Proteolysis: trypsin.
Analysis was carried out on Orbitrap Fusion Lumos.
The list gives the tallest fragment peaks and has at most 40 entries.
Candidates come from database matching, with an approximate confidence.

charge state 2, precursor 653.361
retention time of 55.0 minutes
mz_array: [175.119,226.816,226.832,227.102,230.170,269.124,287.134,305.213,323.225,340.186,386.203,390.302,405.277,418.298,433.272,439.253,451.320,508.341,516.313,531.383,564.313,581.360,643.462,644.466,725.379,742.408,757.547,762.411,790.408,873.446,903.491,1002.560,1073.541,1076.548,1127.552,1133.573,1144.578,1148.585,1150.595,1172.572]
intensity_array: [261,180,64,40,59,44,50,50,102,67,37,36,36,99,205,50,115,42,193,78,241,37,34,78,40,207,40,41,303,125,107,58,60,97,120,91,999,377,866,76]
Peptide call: [TMTpro]-QMPEIVER (confident)
Modifications: a TMTpro tag on the N-terminus; Chemical formula: C50[13C]7H97N13[15N]2O17S; Calculated mass: 1304.7083 Da; Intensity explained: 36%; Backbone bonds with an ion: 6 of 7; Measured neutral mass: 1304.707 Da; Residues whose order the peaks leave open: P3-E4
Assigned peaks:
- y1, 175.119
- y2-NH3, 287.134
- tag ion, 305.213
- int PEI, 340.186
- y3-NH3, 386.203
- a1, 405.277
- b1, 433.272
- int PEIV, 439.253
- y4, 516.313
- b2, 564.313
- y6-NH3, 725.379
- y6, 742.408
- a4, 762.411
- b4, 790.408
- y7, 873.446
- b5, 903.491
- b6, 1002.560